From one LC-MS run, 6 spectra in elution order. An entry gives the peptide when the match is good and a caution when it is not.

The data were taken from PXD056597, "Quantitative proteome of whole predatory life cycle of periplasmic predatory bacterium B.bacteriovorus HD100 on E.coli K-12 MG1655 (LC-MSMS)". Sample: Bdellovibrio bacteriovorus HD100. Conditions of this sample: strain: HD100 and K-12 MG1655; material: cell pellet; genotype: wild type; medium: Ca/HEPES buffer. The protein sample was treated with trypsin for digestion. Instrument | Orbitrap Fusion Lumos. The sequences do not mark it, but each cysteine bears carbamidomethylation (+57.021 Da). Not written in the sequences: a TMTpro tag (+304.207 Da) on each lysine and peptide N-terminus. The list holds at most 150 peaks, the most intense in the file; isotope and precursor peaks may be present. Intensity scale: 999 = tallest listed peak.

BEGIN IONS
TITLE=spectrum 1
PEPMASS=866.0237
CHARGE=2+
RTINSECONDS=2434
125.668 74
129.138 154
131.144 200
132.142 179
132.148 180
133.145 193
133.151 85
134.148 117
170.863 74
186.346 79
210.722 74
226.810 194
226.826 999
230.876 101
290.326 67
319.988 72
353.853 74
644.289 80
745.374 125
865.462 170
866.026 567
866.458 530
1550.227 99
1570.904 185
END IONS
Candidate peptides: unassigned

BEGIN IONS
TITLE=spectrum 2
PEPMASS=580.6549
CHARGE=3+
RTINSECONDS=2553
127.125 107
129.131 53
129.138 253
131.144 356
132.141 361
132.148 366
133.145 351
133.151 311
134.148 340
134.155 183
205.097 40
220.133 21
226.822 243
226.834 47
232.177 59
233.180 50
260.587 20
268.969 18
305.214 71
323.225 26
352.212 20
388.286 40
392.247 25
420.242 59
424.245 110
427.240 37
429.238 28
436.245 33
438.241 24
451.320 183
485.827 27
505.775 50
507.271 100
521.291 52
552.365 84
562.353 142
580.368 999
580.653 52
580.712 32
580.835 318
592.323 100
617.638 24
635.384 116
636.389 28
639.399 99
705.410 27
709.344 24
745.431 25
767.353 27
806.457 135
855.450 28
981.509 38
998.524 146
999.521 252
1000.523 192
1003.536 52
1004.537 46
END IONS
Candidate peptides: no peptide assigned

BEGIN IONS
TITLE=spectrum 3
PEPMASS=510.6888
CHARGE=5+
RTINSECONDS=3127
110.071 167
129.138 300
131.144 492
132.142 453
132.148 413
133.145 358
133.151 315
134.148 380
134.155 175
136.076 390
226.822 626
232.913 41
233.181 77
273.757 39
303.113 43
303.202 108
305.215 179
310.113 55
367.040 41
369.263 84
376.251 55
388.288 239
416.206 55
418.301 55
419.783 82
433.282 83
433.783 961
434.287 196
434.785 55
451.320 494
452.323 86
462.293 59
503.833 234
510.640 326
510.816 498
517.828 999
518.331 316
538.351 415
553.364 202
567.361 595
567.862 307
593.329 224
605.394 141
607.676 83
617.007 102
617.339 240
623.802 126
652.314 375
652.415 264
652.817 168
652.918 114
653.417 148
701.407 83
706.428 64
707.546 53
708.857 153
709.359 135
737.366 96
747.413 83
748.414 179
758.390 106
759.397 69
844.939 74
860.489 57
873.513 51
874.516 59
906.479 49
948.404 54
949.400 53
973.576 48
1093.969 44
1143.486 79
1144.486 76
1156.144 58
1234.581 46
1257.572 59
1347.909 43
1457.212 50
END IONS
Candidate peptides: unknown

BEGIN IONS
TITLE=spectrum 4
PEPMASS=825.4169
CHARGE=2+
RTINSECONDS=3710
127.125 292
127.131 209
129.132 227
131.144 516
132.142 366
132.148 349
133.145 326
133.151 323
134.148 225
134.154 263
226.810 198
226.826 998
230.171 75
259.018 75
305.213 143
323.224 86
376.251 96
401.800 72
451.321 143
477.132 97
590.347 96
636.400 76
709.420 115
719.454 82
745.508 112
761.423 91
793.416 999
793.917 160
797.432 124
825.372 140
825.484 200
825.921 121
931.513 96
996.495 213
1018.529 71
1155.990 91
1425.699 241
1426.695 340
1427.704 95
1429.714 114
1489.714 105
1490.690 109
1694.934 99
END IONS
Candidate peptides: no reliable match

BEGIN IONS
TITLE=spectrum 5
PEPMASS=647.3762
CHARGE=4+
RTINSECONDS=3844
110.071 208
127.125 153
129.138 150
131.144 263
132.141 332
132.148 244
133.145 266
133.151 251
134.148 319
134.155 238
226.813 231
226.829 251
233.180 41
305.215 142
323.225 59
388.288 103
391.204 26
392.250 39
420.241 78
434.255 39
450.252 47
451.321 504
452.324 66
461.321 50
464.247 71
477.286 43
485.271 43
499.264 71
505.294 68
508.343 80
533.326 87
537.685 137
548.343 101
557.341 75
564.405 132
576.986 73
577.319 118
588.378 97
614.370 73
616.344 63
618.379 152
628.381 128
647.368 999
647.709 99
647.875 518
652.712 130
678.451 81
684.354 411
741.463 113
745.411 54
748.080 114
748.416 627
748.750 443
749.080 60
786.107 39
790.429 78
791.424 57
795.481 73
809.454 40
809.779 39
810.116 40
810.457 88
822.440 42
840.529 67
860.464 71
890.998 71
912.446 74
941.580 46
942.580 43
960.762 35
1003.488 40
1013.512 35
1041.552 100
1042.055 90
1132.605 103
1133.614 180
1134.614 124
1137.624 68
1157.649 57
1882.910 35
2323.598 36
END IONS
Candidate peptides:
* DLPTEHKSETVIAATLPR | firm
Assigned peaks: 557.34 y5+, 628.38 y6+, 741.46 y7+, 840.53 y8+, 941.58 y9+, 1157.65 y11+, 795.48 y12++, 420.24 b1+, 533.33 b2+, 860.46 b5+, 499.26 b6++, 477.29 b7+++, 392.25 a1+, 110.07 imm(H), 305.22 cleaved tag, 127.13 tag reporter, 129.14 tag reporter, 131.14 tag reporter, 132.14 tag reporter, 132.15 tag reporter, 133.15 tag reporter, 133.15 tag reporter, 134.15 tag reporter, 134.16 tag reporter, 942.58 y9+ iso1

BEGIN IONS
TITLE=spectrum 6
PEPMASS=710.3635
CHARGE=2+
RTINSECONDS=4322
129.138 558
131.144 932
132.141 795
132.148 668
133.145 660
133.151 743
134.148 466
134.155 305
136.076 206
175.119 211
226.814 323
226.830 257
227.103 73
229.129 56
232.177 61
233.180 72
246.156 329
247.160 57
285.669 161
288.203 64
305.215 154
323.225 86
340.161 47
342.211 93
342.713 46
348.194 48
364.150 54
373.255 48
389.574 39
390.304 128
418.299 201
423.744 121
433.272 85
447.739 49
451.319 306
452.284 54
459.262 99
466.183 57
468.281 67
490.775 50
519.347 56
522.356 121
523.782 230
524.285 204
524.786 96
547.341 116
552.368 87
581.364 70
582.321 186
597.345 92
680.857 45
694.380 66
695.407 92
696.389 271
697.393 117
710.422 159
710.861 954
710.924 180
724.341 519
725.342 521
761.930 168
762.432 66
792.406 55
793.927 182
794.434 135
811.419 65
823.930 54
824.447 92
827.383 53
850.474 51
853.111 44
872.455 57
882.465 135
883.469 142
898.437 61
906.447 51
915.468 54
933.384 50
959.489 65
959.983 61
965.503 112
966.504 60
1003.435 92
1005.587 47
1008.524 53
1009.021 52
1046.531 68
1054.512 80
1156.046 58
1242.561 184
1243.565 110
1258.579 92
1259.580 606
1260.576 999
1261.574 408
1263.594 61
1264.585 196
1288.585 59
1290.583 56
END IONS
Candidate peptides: none found